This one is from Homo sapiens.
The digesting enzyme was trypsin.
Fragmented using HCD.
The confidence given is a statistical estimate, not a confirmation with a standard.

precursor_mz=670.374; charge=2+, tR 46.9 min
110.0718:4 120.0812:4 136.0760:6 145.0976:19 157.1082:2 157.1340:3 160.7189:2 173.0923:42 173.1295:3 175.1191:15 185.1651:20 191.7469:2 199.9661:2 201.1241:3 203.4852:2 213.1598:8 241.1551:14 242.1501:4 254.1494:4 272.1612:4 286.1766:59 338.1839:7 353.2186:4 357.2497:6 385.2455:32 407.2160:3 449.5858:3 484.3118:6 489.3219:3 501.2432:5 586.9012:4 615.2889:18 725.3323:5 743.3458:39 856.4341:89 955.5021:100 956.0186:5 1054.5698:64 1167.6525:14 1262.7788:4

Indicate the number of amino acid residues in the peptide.
A total of 11 residues.

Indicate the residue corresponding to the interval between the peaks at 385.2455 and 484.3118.
Taking the difference yields 99.0663, in agreement with valine (V), residue mass 99.0684.

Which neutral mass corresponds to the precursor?
1338.733 Da, which is the difference m/z − 1.00728 multiplied by 2.

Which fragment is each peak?
175.1191  y1
338.1839  y2
501.2432  y3
615.2889  y4
743.3458  y5
856.4341  y6
955.5021  y7
1054.5698  y8
1167.6525  y9
173.0923  b2
286.1766  b3
385.2455  b4
484.3118  b5
157.1082  y1-18
145.0976  a2
357.2497  a4
185.1651  internal-IV-28
213.1598  internal-IV
242.1501  internal-IQ
136.0760  Imm-Y

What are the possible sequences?
TAIVVIQNYYR [confident, 99%]

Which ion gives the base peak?
The ion observed at m/z 955.5021 is y7. It represents the last 7 residues (VIQNYYR), charge 1+.

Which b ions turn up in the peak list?
b2, b3, b4 and b5.